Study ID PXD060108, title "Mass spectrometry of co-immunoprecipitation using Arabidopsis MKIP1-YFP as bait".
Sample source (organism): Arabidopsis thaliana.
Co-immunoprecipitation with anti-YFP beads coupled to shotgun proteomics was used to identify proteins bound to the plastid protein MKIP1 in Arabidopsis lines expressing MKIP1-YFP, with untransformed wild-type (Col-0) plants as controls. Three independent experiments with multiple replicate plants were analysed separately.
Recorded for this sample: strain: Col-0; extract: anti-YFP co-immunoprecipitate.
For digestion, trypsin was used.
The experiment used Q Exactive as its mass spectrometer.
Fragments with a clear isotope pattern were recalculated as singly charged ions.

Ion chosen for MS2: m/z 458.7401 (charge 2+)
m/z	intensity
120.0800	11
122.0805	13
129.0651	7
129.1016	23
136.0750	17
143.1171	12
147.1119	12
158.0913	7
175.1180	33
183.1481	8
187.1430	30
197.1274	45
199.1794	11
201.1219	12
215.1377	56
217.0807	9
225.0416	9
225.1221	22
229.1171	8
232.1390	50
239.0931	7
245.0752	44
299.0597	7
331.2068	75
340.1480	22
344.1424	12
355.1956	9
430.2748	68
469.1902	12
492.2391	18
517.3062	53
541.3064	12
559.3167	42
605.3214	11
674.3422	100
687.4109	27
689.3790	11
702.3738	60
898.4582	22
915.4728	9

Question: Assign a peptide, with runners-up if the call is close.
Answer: ELDEVVGR - 99%

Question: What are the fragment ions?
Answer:
mz,ion
175.12,y1
232.14,y2
331.21,y3
430.27,y4
559.32,y5
674.34,y6
158.09,y1-NH3
541.31,y5-H2O
225.12,b2-H2O
340.15,b3-H2O
469.19,b4-H2O
215.14,a2
201.12,internal LD-CO
217.08,internal DE-CO
229.12,internal LD
245.08,internal DE
344.14,internal DEV

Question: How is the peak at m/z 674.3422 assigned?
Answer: m/z 674.3422 is due to y6, that is, the last 6 residues (DEVVGR), charge 1+.